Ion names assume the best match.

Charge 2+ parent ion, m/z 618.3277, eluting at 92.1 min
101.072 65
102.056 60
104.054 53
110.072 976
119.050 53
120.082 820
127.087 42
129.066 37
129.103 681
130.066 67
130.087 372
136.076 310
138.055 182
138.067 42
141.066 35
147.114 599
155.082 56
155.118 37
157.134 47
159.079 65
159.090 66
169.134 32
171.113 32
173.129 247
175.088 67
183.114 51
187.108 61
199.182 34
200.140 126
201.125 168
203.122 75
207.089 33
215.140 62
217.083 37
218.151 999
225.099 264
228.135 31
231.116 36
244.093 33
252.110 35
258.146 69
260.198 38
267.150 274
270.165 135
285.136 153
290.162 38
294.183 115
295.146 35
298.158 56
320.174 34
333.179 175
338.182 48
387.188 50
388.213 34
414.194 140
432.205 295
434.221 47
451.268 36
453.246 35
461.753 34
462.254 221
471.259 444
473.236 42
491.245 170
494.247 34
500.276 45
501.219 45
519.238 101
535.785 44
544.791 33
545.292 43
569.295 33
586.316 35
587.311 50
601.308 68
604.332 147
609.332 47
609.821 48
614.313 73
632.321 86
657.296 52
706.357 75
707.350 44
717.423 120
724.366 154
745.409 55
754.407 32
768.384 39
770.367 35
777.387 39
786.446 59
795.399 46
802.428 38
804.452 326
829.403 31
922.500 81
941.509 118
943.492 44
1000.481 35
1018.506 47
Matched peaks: 147.114 is y1 | 218.151 is y2 | 333.179 is y3 | 491.245 is y5 | 604.332 is y6 | 717.423 is y7 | 804.452 is y8 | 941.509 is y9 | 471.259 is y9^2 | 544.791 is y10^2 | 295.146 is b2 | 432.205 is b3 | 519.238 is b4 | 632.321 is b5 | 745.409 is b6 | 802.428 is b7 | 1018.506 is b9 | 129.103 is y1-18 | 130.087 is y1-17 | 200.140 is y2-18 | 201.125 is y2-17 | 473.236 is y5-18 | 586.316 is y6-18 | 587.311 is y6-17 | 786.446 is y8-18 | 462.254 is y9-18^2 | 535.785 is y10-18^2 | 414.194 is b3-18 | 614.313 is b5-18 | 267.150 is a2 | 609.821 is precursor-17^2 | 171.113 is LG internal | 207.089 is HS-18 internal | 217.083 is TN[Deamidated] internal | 225.099 is HS internal | 285.136 is FH internal | 320.174 is HSL-18 internal | 338.182 is HSL internal | 387.188 is LGTN[Deamidated] internal | 451.268 is HSLL internal | 110.072 is immonium H | 120.082 is immonium F | 545.292 is y10^2 M+1
Sequences that fit:
1) FFHSLLGTN[Deamidated]AK, confident
Elemental formula: C58H86N14O16 | Calculated monoisotopic mass: 1234.6346 Da | Error: +5.0 ppm | Cleavages seen: 10 of 10 | From protein: Histamine N-methyltransferase (HNMT, P50135) | Protein's organism: Homo sapiens | Observed mass: 1234.641 Da

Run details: The sample material stems from Homo sapiens. The sample: method: Q Exactive, LC-MS/MS. Digest: trypsin. How were the ions fragmented? By HCD.